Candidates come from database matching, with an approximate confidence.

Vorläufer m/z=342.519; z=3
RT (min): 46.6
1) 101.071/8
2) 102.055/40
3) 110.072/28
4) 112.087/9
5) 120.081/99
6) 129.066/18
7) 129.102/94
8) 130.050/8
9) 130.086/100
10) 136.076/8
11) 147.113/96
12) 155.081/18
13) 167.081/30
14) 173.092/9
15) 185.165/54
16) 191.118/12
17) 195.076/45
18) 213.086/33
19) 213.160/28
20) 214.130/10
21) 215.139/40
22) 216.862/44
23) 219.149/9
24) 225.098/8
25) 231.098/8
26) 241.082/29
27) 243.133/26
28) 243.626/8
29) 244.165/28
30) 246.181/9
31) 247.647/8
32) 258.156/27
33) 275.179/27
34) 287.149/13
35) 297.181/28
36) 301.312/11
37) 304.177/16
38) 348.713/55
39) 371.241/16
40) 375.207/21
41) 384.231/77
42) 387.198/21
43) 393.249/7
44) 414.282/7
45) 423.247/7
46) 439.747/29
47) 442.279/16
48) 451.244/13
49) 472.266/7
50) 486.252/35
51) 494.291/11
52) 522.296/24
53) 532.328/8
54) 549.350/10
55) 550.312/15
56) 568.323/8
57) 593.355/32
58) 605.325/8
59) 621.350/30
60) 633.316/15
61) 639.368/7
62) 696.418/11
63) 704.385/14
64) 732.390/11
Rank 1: EEAFRFVK, 0.99
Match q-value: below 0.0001; Precursor neutral mass: 1024.535 Da
Peaks accounted for: y1-NH3+ at 130.086 | imm. F at 120.081 | y1+ at 147.113 | y1-H2O+ at 129.102 | y6++ at 384.231 | y5++ at 348.713 | a1+ at 102.055 | b2-H2O+ at 241.082 | y7-H2O++ at 439.747 | y4++ at 275.179 | internal FRFV at 550.312 | internal FRF at 451.244 | y5+ at 696.418 | y4+ at 549.350 | y2+ at 246.181 | imm. R-NH3 at 112.087 | y4-NH3+ at 532.328 | a2+ at 231.098 | y3+ at 393.249

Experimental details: Organism of origin: Mus musculus. Conditions of this sample: strain: C57BL/10J; extract: SDS lysate, MED FASP LysC and trypsin digest. For digestion, trypsin was used. Fragmentation: HCD; instrument: Q Exactive HF.